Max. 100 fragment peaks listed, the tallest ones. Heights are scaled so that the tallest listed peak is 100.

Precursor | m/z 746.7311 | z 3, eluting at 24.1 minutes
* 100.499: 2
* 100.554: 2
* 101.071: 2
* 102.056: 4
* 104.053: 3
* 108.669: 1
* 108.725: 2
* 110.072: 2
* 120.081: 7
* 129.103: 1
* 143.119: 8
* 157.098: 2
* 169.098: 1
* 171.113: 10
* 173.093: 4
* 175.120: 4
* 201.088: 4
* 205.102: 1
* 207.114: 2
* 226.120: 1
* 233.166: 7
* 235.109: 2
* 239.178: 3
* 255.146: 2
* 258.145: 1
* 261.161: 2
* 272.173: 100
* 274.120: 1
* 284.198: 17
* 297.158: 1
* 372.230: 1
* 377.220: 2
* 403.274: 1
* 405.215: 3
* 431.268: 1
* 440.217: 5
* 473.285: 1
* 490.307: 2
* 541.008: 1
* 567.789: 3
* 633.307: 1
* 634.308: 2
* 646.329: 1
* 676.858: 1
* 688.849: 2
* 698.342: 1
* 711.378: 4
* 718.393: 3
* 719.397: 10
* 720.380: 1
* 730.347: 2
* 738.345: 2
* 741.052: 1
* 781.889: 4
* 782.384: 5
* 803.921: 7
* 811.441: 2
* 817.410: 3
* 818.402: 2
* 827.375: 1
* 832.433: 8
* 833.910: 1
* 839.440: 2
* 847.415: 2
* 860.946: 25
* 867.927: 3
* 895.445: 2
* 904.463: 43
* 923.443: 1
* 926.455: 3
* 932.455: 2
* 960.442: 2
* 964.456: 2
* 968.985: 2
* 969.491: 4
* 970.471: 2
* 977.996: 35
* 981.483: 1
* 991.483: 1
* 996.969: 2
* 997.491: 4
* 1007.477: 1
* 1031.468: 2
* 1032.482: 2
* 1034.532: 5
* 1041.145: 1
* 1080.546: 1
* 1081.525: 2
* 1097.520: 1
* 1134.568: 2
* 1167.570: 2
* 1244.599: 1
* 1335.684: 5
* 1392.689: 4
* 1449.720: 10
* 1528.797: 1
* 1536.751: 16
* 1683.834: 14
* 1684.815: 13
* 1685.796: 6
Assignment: GLIFSGGPASVRQEGAPQVDPR - very likely, 90%
Calculated mass: 2237.1553 Da
Intensity explained: 62%
Bond coverage: 10 of 21
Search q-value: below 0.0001
Species: Acididesulfobacillus acetoxydans
Precursor neutral mass: 2237.171 Da
Residues whose order the peaks leave open: G1-L2, P8-E14, G15-A16, P17-D20
Explained peaks: {"101.071": "imm Q", "102.056": "imm E", "120.081": "imm F", "143.119": "a_2", "169.098": "internal-PA", "171.113": "b_2", "175.120": "y_1", "207.114": "internal-FS-CO", "226.120": "internal-PQ", "233.166": "internal-IF-CO", "235.109": "internal-FS", "255.146": "y_2-NH3", "258.145": "internal-ASV", "261.161": "internal-IF", "272.173": "y_2", "284.198": "b_3", "297.158": "internal-APQ", "403.274": "a_4", "405.215": "internal-IFSG", "431.268": "b_4", "440.217": "internal-PQVD", "711.378": "y_6", "741.052": "precursor-NH3 3+", "803.921": "y_15 2+", "832.433": "y_16 2+", "839.440": "y_8", "860.946": "y_17 2+", "904.463": "y_18 2+", "968.985": "y_19-H2O 2+", "969.491": "y_19-NH3 2+", "977.996": "y_19 2+", "1034.532": "y_20 2+"}

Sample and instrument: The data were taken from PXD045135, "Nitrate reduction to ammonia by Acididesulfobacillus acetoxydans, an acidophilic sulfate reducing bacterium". The sample comes from Acididesulfobacillus acetoxydans. Experimental condition: strain: DSM 29876; material: cells; medium: anoxic basal medium with glycerol and yeast extract; time: mid-exponential phase; treatment: sulfate as electron acceptor (20 mM sulfate). Proteins were subjected to digestion with trypsin. Note that the data were acquired on Orbitrap Exploris 480 with HCD fragmentation.